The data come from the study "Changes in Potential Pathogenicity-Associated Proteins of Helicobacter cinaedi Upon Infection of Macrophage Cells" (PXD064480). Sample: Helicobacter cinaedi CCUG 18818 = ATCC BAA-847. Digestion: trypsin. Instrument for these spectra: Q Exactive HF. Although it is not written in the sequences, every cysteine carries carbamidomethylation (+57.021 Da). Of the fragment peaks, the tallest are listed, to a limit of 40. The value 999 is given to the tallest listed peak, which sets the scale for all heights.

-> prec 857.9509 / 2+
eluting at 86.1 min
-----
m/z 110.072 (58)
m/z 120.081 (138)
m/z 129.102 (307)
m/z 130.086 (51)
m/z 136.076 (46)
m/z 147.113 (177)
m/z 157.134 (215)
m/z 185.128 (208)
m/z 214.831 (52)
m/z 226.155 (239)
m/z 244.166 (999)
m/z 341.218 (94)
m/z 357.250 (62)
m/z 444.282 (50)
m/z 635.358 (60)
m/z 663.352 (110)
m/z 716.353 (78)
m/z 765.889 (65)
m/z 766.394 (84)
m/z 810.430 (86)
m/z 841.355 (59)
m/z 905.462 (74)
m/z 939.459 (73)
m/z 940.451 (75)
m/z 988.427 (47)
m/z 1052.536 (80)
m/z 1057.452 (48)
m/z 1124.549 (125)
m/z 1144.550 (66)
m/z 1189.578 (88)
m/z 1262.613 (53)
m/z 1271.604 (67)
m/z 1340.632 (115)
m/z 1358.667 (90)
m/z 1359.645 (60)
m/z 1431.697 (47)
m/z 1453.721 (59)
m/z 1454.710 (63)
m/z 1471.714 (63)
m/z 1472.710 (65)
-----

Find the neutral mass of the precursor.
Subtract 1.00728 from the m/z and multiply the result by 2: 1713.887 Da.

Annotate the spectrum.
110.07 = imm H, 120.08 = imm F, 129.10 = y1-H2O, 130.09 = y1-NH3, 147.11 = y1, 157.13 = a2, 185.13 = b2, 226.16 = y2-H2O, 244.17 = y2, 341.22 = b4, 357.25 = y3, 444.28 = y4, 635.36 = a7, 663.35 = b7, 716.35 = y13²⁺, 765.89 = y14²⁺, 766.39 = y14²⁺+i, 810.43 = b8, 905.46 = y8, 939.46 = b9, 1052.54 = y9, 1124.55 = b11, 1271.60 = b12, 1340.63 = b13-H2O, 1358.67 = b13, 1431.70 = y13, 1453.72 = b14-H2O, 1454.71 = b14-NH3, 1471.71 = b14, 1472.71 = b14+i

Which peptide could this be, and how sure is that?
AIVGANHFEGQFSLPK, probability 0.99

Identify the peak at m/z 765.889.
m/z 765.889 is y14²⁺: the last 14 residues (VGANHFEGQFSLPK), charge 2+.

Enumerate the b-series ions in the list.
b2, b4, b7, b8, b9, b11, b12, b13 and b14.